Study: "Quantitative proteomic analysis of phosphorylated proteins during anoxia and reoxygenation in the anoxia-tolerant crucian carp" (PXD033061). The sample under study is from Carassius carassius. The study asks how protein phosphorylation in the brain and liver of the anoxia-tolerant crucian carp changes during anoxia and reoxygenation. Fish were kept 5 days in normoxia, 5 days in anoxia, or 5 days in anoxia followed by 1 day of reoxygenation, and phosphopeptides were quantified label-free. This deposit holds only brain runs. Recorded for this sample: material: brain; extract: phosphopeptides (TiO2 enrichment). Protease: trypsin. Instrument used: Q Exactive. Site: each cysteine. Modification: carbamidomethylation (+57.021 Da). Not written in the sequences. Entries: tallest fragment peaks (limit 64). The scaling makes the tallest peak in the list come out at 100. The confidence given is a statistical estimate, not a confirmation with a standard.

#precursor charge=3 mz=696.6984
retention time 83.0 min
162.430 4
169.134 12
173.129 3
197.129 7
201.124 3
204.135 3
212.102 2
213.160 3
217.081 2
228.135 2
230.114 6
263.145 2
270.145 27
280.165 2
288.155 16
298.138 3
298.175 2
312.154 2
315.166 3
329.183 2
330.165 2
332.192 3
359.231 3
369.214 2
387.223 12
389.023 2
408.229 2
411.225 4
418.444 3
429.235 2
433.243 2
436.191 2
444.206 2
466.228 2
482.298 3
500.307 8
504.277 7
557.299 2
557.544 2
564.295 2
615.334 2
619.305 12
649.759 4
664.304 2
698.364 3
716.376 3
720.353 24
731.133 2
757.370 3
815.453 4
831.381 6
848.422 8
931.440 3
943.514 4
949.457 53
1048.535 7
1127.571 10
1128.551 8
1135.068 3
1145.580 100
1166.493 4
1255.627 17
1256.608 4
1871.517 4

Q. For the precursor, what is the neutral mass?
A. From (m/z − 1.00728) × 3 we get 2087.073 Da.

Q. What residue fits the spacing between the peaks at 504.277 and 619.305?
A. Peak-to-peak difference 115.028; matches aspartate (D), residue mass 115.027.

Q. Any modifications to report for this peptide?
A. None to report.

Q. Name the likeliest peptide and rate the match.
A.
1. SSLVLDTVQPVTQTDATQGK, 99%

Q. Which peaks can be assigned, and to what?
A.
- y11, 1145.580
- y9, 949.457
- b3-H2O, 270.145
- y7, 720.353
- y12-H2O, 1255.627
- b3, 288.155
- y6, 619.305
- int PV-CO, 169.134
- b4, 387.223
- y11-H2O, 1127.571
- y11-NH3, 1128.551
- y8, 848.422
- b5, 500.307
- int PV, 197.129
- y5, 504.277
- y10, 1048.535
- y8-NH3, 831.381
- int TQ, 230.114
- y12-NH3, 1256.608
- b9, 943.514
- b8, 815.453
- b7, 716.376
- y9-H2O, 931.440
- y3, 332.192
- y3-NH3, 315.166
- int SL-CO, 173.129
- a4, 359.231
- b5-H2O, 482.298
- int SL, 201.124
- y2, 204.135
- b7-H2O, 698.364
- int LV, 213.160
- int DTVQ, 444.206
- y11-H2O++, 564.295
- y4, 433.243
- int VQ, 228.135
- int TVQ, 329.183
- int PVT, 298.175
- int VLDT, 429.235
- int LDT-H2O, 312.154
- int LDT, 330.165
- b6, 615.334
- int TQ-H2O, 212.102
- y9-H2O++, 466.228
- int PVT-H2O, 280.165
- b4-H2O, 369.214
- int DT, 217.081

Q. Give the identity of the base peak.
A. It is y11 at m/z 1145.580: the last 11 residues (PVTQTDATQGK), charge 1+.

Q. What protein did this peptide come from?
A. LOW QUALITY PROTEIN: microtubule-associated protein 1B-like (LOC113043216, A0A6P6JFQ4, Carassius auratus), residues 1093 to 1112 (not unique: other genes encoding it, 1).

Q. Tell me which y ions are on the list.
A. y2, y3, y4, y5, y6, y7, y8, y9, y10 and y11.